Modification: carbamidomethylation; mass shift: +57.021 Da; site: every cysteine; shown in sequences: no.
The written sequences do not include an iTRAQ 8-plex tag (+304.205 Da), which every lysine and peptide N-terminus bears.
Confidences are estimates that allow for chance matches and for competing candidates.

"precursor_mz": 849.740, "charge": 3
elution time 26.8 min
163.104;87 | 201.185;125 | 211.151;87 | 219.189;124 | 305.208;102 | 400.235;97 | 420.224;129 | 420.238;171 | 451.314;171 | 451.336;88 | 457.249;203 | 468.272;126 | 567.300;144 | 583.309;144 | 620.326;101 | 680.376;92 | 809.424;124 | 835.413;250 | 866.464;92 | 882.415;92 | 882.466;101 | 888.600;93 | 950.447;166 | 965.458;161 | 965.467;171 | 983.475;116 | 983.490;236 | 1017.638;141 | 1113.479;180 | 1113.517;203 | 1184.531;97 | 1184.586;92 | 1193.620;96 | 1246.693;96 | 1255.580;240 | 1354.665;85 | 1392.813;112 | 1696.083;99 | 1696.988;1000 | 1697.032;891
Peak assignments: 400.24 y3 +PQR, 457.25 y4 +G, 620.33 y5 +Y, 835.41 y7 +SQ, 950.45 y8 +D, 1113.48 y9 +Y, 1184.53 y10 +A, 1255.58 y11 +A, 1354.67 y12 +V, 468.27 b1 +Y, 583.31 b2 +N(deam), 882.42 b5 +GNQ, 983.48 b6 +T, 1193.62 b8 +PL, 965.47 b6-H2O
Possible identities:
- YN(deam)GNQTPLVAAYDSQYGPQR (confidence 98%)
Modified residues: deamidation on N2
Calculated monoisotopic mass: 2546.2344 Da
Matched intensity: 31%
Neutral mass: 2546.198 Da
Stretches of unproven order: G3-Q5, P7-L8, S14-Q15, P18-R20

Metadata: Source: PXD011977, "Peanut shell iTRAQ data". Sampled organism(s): Arachis hypogaea. Experimental condition: run type: fraction series; material: shell; extract: high-pH reversed-phase peptide fraction; itraq channels: mixed treatment conditions. enzyme=trypsin. The peptides were measured on TripleTOF 5600.